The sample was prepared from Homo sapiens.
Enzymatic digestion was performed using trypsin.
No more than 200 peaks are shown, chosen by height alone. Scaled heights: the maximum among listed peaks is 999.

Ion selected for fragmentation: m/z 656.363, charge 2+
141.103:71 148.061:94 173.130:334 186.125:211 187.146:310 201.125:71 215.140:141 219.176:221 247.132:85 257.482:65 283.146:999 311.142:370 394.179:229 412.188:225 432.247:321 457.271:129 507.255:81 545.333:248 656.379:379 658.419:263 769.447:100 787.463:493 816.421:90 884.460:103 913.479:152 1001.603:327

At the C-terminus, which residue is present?
Glutamate (E).

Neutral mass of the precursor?
Subtract 1.00728 from the m/z and multiply the result by 2: 1310.711 Da.

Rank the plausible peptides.
FYTIEILK(+57.02)VE - highly likely

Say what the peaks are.
148.061 → y1
187.146 → internal TI-28
215.140 → internal TI
247.132 → y2
283.146 → a2
311.142 → b2
394.179 → b3-18
412.188 → b3
432.247 → y3
457.271 → internal TIEI
545.333 → y4
658.419 → y5
769.447 → y6-18
787.463 → y6
1001.603 → y8